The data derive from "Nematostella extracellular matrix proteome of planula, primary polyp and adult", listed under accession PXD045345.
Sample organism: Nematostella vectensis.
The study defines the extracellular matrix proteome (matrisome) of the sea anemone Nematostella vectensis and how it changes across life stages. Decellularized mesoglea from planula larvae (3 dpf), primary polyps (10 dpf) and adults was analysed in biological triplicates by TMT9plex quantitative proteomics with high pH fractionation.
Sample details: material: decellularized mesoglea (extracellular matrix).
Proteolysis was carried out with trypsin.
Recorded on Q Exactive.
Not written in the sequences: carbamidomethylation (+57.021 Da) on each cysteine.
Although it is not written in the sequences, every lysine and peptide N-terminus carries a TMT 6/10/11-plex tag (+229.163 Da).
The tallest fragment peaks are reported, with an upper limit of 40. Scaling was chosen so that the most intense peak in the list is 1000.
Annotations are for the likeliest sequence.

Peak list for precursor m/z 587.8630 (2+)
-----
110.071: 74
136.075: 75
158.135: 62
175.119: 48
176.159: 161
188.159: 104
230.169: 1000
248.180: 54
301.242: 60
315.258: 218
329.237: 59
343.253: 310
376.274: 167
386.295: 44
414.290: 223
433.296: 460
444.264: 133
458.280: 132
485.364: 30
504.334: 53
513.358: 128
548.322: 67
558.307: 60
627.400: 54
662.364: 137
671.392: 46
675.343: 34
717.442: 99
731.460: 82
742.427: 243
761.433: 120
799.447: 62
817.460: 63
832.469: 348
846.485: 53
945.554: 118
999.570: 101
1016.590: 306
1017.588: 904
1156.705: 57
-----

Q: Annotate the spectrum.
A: [(376.274, "y1"), (433.296, "y2"), (548.322, "y3"), (662.364, "y4"), (761.433, "y5"), (832.469, "y6"), (343.253, "b1"), (414.290, "b2"), (513.358, "b3"), (627.400, "b4"), (742.427, "b5"), (799.447, "b6"), (315.258, "a1"), (386.295, "a2"), (485.364, "a3"), (230.169, "intact tag")]

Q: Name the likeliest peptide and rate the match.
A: IAVNDGK
How sure: very high

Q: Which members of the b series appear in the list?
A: b1, b2, b3, b4, b5 and b6.

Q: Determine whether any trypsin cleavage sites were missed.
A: No site was missed.

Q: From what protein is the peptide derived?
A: enoyl-CoA hydratase (NEMVEDRAFT_v1g189124, A7SF39), residues 168 to 174 (other genes whose proteins hold it: 1).

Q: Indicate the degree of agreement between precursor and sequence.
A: The expected m/z is 587.8634, making the error -0.7 ppm.